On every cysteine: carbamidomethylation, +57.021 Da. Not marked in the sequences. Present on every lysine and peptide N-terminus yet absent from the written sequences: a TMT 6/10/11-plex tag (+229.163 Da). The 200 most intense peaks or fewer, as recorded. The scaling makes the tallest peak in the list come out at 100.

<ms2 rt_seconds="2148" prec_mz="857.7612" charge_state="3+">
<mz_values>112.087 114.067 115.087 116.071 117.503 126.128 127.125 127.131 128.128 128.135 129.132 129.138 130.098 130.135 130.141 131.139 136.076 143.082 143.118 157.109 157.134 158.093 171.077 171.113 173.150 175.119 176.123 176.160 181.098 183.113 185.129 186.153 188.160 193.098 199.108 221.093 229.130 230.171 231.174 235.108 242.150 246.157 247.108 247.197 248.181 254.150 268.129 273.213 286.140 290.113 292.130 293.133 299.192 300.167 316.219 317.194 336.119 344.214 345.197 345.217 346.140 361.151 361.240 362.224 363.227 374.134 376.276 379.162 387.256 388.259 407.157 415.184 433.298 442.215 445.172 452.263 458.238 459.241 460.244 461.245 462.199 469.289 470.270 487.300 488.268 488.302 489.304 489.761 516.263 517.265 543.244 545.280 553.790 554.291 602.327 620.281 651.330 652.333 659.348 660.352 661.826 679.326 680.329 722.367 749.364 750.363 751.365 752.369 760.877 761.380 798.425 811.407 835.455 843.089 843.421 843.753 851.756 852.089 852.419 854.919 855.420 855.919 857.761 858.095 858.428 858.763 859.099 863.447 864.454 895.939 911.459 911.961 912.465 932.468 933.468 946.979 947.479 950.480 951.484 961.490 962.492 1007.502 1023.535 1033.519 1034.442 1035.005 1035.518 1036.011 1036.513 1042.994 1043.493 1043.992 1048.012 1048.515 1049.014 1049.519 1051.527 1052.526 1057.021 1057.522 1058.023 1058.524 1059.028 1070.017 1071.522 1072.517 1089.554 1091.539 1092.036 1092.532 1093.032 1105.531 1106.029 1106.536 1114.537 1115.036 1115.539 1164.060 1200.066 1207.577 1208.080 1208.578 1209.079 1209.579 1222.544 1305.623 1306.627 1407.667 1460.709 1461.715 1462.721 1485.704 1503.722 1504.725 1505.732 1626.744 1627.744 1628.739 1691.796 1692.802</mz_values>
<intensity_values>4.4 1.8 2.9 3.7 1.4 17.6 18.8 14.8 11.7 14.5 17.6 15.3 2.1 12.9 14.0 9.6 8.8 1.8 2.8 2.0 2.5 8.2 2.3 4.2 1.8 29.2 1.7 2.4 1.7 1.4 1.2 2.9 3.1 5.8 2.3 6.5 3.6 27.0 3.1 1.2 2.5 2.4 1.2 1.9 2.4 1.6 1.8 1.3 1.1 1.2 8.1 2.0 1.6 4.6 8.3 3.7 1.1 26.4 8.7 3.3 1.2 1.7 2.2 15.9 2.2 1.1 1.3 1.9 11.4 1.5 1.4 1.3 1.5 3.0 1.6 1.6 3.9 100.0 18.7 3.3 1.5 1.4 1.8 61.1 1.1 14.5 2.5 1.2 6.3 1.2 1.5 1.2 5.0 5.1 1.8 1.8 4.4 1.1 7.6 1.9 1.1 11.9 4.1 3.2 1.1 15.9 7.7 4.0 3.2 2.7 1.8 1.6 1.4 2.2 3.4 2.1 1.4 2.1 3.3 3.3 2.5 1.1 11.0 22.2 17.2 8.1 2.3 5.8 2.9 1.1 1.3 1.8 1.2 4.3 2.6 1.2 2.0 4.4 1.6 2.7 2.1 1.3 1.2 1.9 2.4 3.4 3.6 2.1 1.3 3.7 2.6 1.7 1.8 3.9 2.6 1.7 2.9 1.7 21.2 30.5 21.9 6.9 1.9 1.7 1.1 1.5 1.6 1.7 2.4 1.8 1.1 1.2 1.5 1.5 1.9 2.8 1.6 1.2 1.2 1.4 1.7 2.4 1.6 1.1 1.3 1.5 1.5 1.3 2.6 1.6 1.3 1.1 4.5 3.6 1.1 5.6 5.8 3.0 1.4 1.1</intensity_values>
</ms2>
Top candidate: NN[Deamidated]GYAISTPTSEQYRGDGIAAR
Chance of being right: 98%
Elemental formula: C106[13C]4H172N31[15N]O39; Matched intensity: 84%; Backbone bonds with an ion: 17 of 21; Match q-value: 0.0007; Measured neutral mass: 2570.262 Da; Residues whose order the peaks leave open: P9-T10, S11-E12, Y14-R15, G18-I19
Assignments: 112.087 = immonium R-NH3, 115.087 = int(AA-CO), 126.128 = reporter, 127.125 = reporter, 127.131 = reporter, 128.128 = reporter, 128.135 = reporter, 129.132 = reporter, 129.138 = reporter, 130.135 = reporter, 130.141 = reporter, 131.139 = reporter, 136.076 = immonium Y, 143.082 = int(AA), 143.118 = int(GI-CO), 157.109 = y1-H2O, 157.134 = int(AI-CO), 158.093 = y1-NH3, 171.113 = int(GI), 175.119 = y1, 176.123 = y1 isotope, 181.098 = int(TP-H2O), 185.129 = int(AI), 193.098 = int(GY-CO), 199.108 = int(TP), 221.093 = int(GY), 229.130 = y2-NH3, 230.171 = intact tag, 231.174 = intact tag isotope, 235.108 = int(YA), 242.150 = int(GIA), 246.157 = y2, 268.129 = int(STP-H2O), 286.140 = int(STP), 292.130 = int(QY), 293.133 = int(QY) isotope, 300.167 = y3-NH3, 316.219 = a1, 317.194 = y3, 336.119 = int(N[Deamidated]GY), 344.214 = b1, 345.217 = b1 isotope, 407.157 = int(N[Deamidated]GYA), 415.184 = int(PTSE), 442.215 = b2-NH3, 459.241 = b2, 460.244 = b2 isotope, 461.245 = b2 2nd isotope, 470.270 = y5-NH3, 487.300 = y5, 488.268 = a3, 488.302 = y5 isotope, 489.304 = y5 2nd isotope, 489.761 = y9^2+, 516.263 = b3, 517.265 = b3 isotope, 543.244 = int(PTSEQ), 545.280 = y10-NH3^2+, 553.790 = y10^2+, 554.291 = y10^2+ isotope, 602.327 = y6, 651.330 = a4, 652.333 = a4 isotope, 659.348 = y7, 660.352 = y7 isotope, 661.826 = y12^2+, 679.326 = b4, 680.329 = b4 isotope, 722.367 = a5, 750.363 = b5, 751.365 = b5 isotope, 752.369 = b5 2nd isotope, 760.877 = y14^2+, 761.380 = y14^2+ isotope, 798.425 = y8-NH3, 811.407 = y15^2+, 835.455 = a6, 851.756 = precursor-H2O^3+, 852.089 = precursor-H2O^3+ isotope, 852.419 = precursor-H2O^3+ 2nd isotope, 854.919 = y16^2+, 855.420 = y16^2+ isotope, 855.919 = y16^2+ 2nd isotope, 857.761 = precursor^3+, 858.095 = precursor^3+ isotope, 858.428 = precursor^3+ 2nd isotope, 858.763 = precursor^3+ 3rd isotope, 863.447 = b6, 864.454 = b6 isotope, 911.459 = y17^2+, 911.961 = y17^2+ isotope, 912.465 = y17^2+ 2nd isotope, 932.468 = b7-H2O, 933.468 = b7-H2O isotope, 946.979 = y18^2+, 947.479 = y18^2+ isotope, 950.480 = b7, 951.484 = b7 isotope, 961.490 = y9-NH3, 962.492 = y9-NH3 isotope, 1023.535 = a8, 1033.519 = b8-H2O, 1042.994 = b17^2+, 1043.493 = b17^2+ isotope, 1043.992 = b17^2+ 2nd isotope, 1048.012 = y20-H2O^2+, 1048.515 = y20-NH3^2+, 1049.014 = y20-NH3^2+ isotope, 1049.519 = y20-NH3^2+ 2nd isotope, 1051.527 = b8, 1052.526 = b8 isotope, 1057.021 = y20^2+, 1057.522 = y20^2+ isotope, 1058.023 = y20^2+ 2nd isotope, 1058.524 = y20^2+ 3rd isotope, 1089.554 = y10-NH3, 1105.531 = y21-H2O^2+, 1106.029 = y21-H2O^2+ isotope, 1106.536 = y21-H2O^2+ 2nd isotope, 1114.537 = y21^2+, 1115.036 = y21^2+ isotope, 1115.539 = y21^2+ 2nd isotope, 1305.623 = y12-NH3, 1306.627 = y12-NH3 isotope, 1503.722 = y14-NH3, 1504.725 = y14-NH3 isotope, 1505.732 = y14-NH3 2nd isotope, 1691.796 = y16-NH3, 1692.802 = y16-NH3 isotope

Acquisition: The sample originates from Mus musculus. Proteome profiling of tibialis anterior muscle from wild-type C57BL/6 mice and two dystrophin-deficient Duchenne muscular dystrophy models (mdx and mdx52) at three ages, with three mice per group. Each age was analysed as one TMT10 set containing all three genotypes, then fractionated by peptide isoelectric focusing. Sample details: strain: C57BL/6 background; material: tibialis anterior muscle; health: mixed: healthy and Duchenne muscular dystrophy models; multiplexed genotypes: wild type, mdx, mdx52 (3 mice each); fraction: IEF fraction 33. Proteolysis was carried out with trypsin. Instrument: Q Exactive, HCD.